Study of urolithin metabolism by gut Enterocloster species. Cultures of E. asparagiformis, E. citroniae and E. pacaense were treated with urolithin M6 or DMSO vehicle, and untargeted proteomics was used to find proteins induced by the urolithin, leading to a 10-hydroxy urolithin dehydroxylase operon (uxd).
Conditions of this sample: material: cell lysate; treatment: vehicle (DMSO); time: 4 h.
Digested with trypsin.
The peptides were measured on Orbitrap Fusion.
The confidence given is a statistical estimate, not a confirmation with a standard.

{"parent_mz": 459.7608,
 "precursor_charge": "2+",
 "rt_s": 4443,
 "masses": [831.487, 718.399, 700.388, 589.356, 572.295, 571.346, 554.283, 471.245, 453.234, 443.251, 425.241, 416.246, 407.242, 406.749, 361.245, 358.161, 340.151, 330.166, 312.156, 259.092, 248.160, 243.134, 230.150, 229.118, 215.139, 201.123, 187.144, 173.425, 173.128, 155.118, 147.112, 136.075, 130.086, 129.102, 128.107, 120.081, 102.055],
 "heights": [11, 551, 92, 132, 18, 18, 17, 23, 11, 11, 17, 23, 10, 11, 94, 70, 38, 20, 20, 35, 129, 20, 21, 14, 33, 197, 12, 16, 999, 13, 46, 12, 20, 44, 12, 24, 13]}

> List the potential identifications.
SLEEVLTK
Estimated probability: 99%

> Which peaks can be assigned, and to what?
m/z 102.055: E immonium
m/z 129.102: y1-H2O
m/z 130.086: y1-NH3
m/z 147.112: y1
m/z 173.128: a2
m/z 187.144: int. LT-CO
m/z 201.123: b2
m/z 215.139: int. LT
m/z 229.118: int. EV
m/z 230.150: y2-H2O
m/z 243.134: int. LE
m/z 248.160: y2
m/z 259.092: int. EE
m/z 312.156: b3-H2O
m/z 330.166: b3
m/z 340.151: int. EEV-H2O
m/z 358.161: int. EEV
m/z 361.245: y3
m/z 407.242: y7-H2O 2+
m/z 416.246: y7 2+
m/z 443.251: int. EVLT
m/z 471.245: int. LEEV
m/z 571.346: y5-H2O
m/z 589.356: y5
m/z 700.388: y6-H2O
m/z 718.399: y6
m/z 831.487: y7

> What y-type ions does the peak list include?
y1, y2, y3, y5, y6 and y7.